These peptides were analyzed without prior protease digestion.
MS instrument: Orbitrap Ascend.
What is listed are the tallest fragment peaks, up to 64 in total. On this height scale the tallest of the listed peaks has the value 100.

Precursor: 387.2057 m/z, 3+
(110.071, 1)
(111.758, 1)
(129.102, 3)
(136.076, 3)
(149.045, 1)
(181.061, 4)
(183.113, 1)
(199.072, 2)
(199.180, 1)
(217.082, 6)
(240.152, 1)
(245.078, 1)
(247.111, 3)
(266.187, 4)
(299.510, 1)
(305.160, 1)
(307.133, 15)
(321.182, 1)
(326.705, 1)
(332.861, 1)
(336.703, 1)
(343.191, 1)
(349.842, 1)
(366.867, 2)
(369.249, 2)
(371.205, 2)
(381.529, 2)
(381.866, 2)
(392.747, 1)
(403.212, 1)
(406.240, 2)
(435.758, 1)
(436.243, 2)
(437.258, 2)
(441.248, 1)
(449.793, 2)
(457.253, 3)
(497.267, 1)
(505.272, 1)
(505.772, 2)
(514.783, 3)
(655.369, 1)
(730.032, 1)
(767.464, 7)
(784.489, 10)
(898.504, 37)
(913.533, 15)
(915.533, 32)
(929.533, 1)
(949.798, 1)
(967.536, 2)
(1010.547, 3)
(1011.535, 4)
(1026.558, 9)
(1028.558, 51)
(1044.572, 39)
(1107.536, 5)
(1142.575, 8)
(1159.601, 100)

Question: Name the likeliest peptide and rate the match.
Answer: DESRIRRPM
Probability correct: 99%

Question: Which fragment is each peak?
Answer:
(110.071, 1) unassigned
(111.758, 1) unassigned
(129.102, 3) unassigned
(136.076, 3) unassigned
(149.045, 1) unassigned
(181.061, 4) unassigned
(183.113, 1) unassigned
(199.072, 2) unassigned
(199.180, 1) unassigned
(217.082, 6) a(2)
(240.152, 1) unassigned
(245.078, 1) b(2)
(247.111, 3) y(2)
(266.187, 4) unassigned
(299.510, 1) unassigned
(305.160, 1) unassigned
(307.133, 15) unassigned
(321.182, 1) unassigned
(326.705, 1) unassigned
(332.861, 1) unassigned
(336.703, 1) y(5)(2+)
(343.191, 1) unassigned
(349.842, 1) unassigned
(366.867, 2) unassigned
(369.249, 2) unassigned
(371.205, 2) unassigned
(381.529, 2) parent-17(3+)
(381.866, 2) unassigned
(392.747, 1) unassigned
(403.212, 1) y(3)
(406.240, 2) y(6)-17(2+)
(435.758, 1) unassigned
(436.243, 2) unassigned
(437.258, 2) unassigned
(441.248, 1) unassigned
(449.793, 2) unassigned
(457.253, 3) b(7)(2+)
(497.267, 1) b(8)-17(2+)
(505.272, 1) unassigned
(505.772, 2) b(8)(2+)
(514.783, 3) unassigned
(655.369, 1) y(5)-17
(730.032, 1) unassigned
(767.464, 7) unassigned
(784.489, 10) unassigned
(898.504, 37) y(7)-17
(913.533, 15) unassigned
(915.533, 32) y(7)
(929.533, 1) unassigned
(949.798, 1) unassigned
(967.536, 2) unassigned
(1010.547, 3) b(8)
(1011.535, 4) unassigned
(1026.558, 9) y(8)-18
(1028.558, 51) unassigned
(1044.572, 39) y(8)
(1107.536, 5) unassigned
(1142.575, 8) unassigned
(1159.601, 100) parent

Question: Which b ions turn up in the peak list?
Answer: b2, b7 and b8.

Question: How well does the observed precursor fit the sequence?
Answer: The calculated m/z equals 387.2049; accordingly, the error equals +2.1 ppm.

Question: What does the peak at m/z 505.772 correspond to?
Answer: Assignment for m/z 505.772: b(8)(2+), i.e. the first 8 residues (DESRIRRP), charge 2+.

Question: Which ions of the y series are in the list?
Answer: y2, y3, y5, y7 and y8.